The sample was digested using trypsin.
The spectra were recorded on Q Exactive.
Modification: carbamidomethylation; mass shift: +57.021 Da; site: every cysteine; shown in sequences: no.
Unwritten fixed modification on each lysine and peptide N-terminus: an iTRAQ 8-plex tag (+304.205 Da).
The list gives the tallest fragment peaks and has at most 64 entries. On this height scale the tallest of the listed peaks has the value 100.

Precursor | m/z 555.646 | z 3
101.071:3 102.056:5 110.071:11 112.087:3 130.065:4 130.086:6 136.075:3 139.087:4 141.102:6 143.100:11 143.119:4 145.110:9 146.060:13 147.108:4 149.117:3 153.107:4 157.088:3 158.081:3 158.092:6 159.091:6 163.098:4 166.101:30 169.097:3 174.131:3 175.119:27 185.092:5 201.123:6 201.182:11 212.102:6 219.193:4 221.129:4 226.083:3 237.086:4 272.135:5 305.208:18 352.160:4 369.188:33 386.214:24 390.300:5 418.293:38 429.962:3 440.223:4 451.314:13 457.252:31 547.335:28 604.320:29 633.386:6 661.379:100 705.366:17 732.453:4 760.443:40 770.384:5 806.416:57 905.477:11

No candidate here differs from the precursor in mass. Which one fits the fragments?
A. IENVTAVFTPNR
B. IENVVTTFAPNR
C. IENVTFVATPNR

B fits best. Matched b and y ions stand at 7 for A, 11 for B and 7 for C.

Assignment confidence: firm, 99%
Matched peaks: 175.12 y1+; 386.21 y3+; 457.25 y4+; 604.32 y5+; 705.37 y6+; 806.42 y7+; 905.48 y8+; 418.29 b1+; 547.34 b2+; 661.38 b3+; 760.44 b4+; 158.09 y1-NH3+; 272.14 y2-NH3+; 369.19 y3-NH3+; 440.22 y4-NH3+; 390.30 a1+; 633.39 a3+; 732.45 a4+; 141.10 int AP-CO; 169.10 int AP; 201.12 int VT; 212.10 int PN; 102.06 imm. E; 112.09 imm. R-NH3